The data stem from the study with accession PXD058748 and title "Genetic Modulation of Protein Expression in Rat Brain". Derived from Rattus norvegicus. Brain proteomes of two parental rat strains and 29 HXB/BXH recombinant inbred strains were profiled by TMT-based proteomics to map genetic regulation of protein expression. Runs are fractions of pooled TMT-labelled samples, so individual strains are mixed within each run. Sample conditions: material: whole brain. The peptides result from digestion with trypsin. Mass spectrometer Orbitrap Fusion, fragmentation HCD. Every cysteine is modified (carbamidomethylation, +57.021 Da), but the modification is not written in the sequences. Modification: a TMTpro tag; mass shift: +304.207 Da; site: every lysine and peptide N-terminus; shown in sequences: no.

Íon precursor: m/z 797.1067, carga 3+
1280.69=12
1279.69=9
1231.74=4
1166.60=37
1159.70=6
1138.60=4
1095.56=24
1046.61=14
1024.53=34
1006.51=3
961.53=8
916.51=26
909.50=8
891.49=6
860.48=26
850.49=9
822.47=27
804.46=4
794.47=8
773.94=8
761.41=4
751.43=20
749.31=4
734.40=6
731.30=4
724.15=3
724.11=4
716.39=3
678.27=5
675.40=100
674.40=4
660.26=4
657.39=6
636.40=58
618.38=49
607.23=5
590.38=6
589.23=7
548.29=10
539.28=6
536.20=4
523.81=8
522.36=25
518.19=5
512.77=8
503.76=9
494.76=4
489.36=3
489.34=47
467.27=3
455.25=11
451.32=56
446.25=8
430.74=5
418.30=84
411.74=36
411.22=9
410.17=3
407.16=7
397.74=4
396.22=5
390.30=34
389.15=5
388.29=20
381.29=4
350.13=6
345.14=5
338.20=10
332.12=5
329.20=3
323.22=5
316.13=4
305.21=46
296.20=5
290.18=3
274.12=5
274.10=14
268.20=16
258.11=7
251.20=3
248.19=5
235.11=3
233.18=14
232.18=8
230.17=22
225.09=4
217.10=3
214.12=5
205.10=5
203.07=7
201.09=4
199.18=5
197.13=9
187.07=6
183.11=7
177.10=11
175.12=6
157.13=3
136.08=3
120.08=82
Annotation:
* 120.08 = immonium F
* 177.10 = internal GF-CO
* 187.07 = internal EG
* 201.09 = internal AE
* 203.07 = internal SD
* 205.10 = internal GF
* 217.10 = internal FS-H2O
* 235.11 = internal FS
* 258.11 = internal AEG
* 274.10 = internal SDA
* 305.21 = tag ion
* 332.12 = internal FSD-H2O
* 345.14 = internal SDAA
* 350.13 = internal FSD
* 390.30 = a1
* 407.16 = internal GFSD
* 418.30 = b1
* 451.32 = y1
* 489.34 = b2
* 522.36 = y2
* 590.38 = a3
* 618.38 = b3
* 636.40 = y3
* 657.39 = b4-H2O
* 675.40 = b4
* 734.40 = y4-NH3
* 751.43 = y4
* 794.47 = a5
* 804.46 = b5-H2O
* 822.47 = b5
* 850.49 = y5
* 891.49 = b6-H2O
* 909.50 = b6
* 1006.51 = b7-H2O
* 1024.53 = b7
* 1046.61 = y7-CH4SO
* 1095.56 = b8
* 1138.60 = a9
* 1159.70 = y8-CH4SO
* 1166.60 = b9
* 1279.69 = b10
* 1280.69 = b10+i
Hits:
* IAEGFSDAALIM[+15.9949]VDNAK (prob. 90%)
Modified residues: oxidation on M12; Elemental formula: C93[13C]14H175N21[15N]4O33S; Precursor error: +5.3 ppm; Cleavages seen: 15 of 16; From protein: ER membrane protein complex subunit 8 (Emc8, Q5FVL2); Protein positions: 112-128; Order taken from the database: I11-M12